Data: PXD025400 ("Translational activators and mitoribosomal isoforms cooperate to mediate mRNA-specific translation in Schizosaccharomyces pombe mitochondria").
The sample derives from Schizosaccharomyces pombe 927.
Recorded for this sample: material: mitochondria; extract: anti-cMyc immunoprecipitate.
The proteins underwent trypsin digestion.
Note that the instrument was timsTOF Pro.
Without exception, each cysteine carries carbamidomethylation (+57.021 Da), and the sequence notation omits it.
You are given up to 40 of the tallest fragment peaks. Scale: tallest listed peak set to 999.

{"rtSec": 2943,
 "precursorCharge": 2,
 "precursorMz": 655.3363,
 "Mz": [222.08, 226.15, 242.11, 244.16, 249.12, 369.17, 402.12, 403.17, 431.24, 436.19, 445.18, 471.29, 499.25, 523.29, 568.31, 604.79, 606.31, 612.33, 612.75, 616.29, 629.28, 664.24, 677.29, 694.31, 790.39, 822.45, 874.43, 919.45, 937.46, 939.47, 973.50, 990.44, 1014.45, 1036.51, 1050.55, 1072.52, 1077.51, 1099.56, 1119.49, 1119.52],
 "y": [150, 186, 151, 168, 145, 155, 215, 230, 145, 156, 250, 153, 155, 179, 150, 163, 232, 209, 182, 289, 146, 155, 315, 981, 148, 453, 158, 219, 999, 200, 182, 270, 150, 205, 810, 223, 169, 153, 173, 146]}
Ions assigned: 244.16 = y2+ +PK | 471.29 = y4+ +QV | 937.46 = y8+ | 1050.55 = y9+ +I | 919.45 = y8-H2O+ | 242.11 = b3-H2O+
Candidates, best first: {"ASTIDSTYQVPK": "fairly confident"}
Calculated monoisotopic mass: 1308.6561 Da
Bonds covered: 4 of 11
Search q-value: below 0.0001
From protein: 5'-3' exoribonuclease 1 (exo2, P40383)
Taxon: Schizosaccharomyces pombe